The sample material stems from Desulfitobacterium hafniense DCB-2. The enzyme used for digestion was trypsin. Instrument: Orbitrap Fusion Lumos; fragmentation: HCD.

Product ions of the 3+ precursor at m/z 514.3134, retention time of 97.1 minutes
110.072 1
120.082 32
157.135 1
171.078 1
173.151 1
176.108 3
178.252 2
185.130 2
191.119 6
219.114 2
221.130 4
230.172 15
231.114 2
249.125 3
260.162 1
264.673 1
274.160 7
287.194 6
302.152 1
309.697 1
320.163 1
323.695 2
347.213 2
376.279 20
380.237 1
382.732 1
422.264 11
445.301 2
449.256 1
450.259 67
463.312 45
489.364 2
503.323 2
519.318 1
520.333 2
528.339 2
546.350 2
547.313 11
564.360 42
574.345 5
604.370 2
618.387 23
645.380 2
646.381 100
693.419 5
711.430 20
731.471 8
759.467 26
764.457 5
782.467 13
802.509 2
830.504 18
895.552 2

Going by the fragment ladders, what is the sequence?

Precursor m/z 514.3134, charge 3+, neutral mass 1539.918 Da.

We read the y series from the C-terminus, starting from water plus a proton (19.018):
y1 376.279: +357.261 = K(+229.16)
y2 463.312: +87.033 = S
y3 564.360: +101.048 = T
y4 711.430: +147.070 = F
y5 782.467: +71.037 = A
y6 895.552: +113.085 = L/I
MH+ - last y ion: 645.37 = unidentified residues

We read the b series from the N-terminus, starting from a proton (1.007):
b1 287.194: +286.187 = G with the terminal +229.16
b2 450.259: +163.065 = Y
b3 547.313: +97.054 = P
b4 646.381: +99.068 = V
b5 759.467: +113.086 = L/I
b6 830.504: +71.037 = A

matched_peptide = (tmt)-GYPVIAFTSK(tmt); calculated_mass = 1539.907 Da. Caveat: nothing in these steps tells L from I.

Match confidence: near certain
What each peak is: 376.279 [y1]; 463.312 [y2]; 564.360 [y3]; 711.430 [y4]; 782.467 [y5]; 895.552 [y6]; 287.194 [b1]; 450.259 [b2]; 547.313 [b3]; 646.381 [b4]; 759.467 [b5]; 830.504 [b6]; 445.301 [y2-H2O]; 546.350 [y3-H2O]; 693.419 [y4-H2O]; 347.213 [y4-H2O++]; 764.457 [y5-H2O]; 382.732 [y5-H2O++]; 422.264 [a2]; 519.318 [a3]; 618.387 [a4]; 731.471 [a5]; 802.509 [a6]; 157.135 [int(IA-CO)]; 185.130 [int(IA)]; 191.119 [int(AF-CO)]; 219.114 [int(AF)]; 221.130 [int(FT-CO)]; 231.114 [int(FT-H2O)]; 249.125 [int(FT)]; 302.152 [int(AFT-H2O)]; 320.163 [int(AFT)]; 120.082 [imm. F]; 230.172 [cleaved tag]